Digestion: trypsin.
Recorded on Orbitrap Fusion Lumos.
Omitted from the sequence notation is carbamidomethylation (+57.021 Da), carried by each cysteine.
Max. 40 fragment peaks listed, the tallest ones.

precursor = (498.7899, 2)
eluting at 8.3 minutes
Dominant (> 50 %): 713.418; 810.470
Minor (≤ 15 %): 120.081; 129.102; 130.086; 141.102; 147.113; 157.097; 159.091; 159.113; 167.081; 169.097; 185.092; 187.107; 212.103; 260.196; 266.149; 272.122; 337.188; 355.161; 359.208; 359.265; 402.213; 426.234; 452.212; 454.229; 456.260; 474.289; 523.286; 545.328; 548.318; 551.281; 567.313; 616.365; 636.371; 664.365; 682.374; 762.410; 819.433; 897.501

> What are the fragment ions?
y1 +K: 147.113
y2 +L: 260.196
y3 +V: 359.265
y4 +D: 474.289
y5 +A: 545.328
y6 +A: 616.365
y7 +P: 713.418
y8 +P: 810.470
y9 +S: 897.501
b2 +VS: 187.107
b6: 523.286
y1-H2O: 129.102
y1-NH3: 130.086
b2-H2O: 169.097
b3-H2O: 266.149
a2: 159.113
internal-SP-CO: 157.097
internal-SP-H2O: 167.081
internal-SP: 185.092
internal-PPAA: 337.188
internal-PAAD: 355.161
internal-PPAAD: 452.212
internal-PAADV: 454.229
internal-PPAADV: 551.281
internal-PAADVL: 567.313

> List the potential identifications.
VSPPAADVLK, 0.99

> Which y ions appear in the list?
y1, y2, y3, y4, y5, y6, y7, y8 and y9.

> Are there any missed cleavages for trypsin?
No, none.